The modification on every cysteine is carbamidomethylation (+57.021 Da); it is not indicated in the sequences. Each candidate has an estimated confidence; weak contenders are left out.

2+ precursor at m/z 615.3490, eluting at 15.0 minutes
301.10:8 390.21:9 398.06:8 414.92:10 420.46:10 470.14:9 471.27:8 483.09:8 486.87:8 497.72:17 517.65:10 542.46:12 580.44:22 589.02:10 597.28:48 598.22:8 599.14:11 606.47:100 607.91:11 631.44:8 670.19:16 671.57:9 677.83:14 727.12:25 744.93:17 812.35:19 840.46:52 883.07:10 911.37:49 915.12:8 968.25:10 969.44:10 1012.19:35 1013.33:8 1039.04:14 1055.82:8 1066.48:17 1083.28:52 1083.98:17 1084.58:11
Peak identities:
ion	m/z
y4	390.21
y7	631.44
b4	470.14
b5	599.14
b6	670.19
b7	727.12
b8	840.46
b9	911.37
b10	1012.19
b11	1083.28
y3-H2O	301.10
b11-NH3	1066.48
a8	812.35
parent-H2O(2+)	606.47
b10 iso1	1013.33
Match: RIAEEAGLATAK 99%
Chemical formula: C52H92N16O18
Backbone bonds with an ion: 8 of 11

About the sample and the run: This sample is of Trichococcus patagoniensis origin. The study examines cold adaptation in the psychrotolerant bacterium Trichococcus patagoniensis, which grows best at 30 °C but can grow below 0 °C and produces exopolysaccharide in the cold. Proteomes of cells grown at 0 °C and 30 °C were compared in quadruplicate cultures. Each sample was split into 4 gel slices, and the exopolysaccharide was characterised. Conditions of this sample: strain: DSM 18806T; material: cells; treatment: growth at 0 °C; extract: French press lysate, in-gel tryptic digest; fraction: gel slice c. Cleavage enzyme: trypsin. Fragmentation by CID; spectra measured on LTQ Orbitrap. The fragment scans are low resolution (about ±0.5 m/z).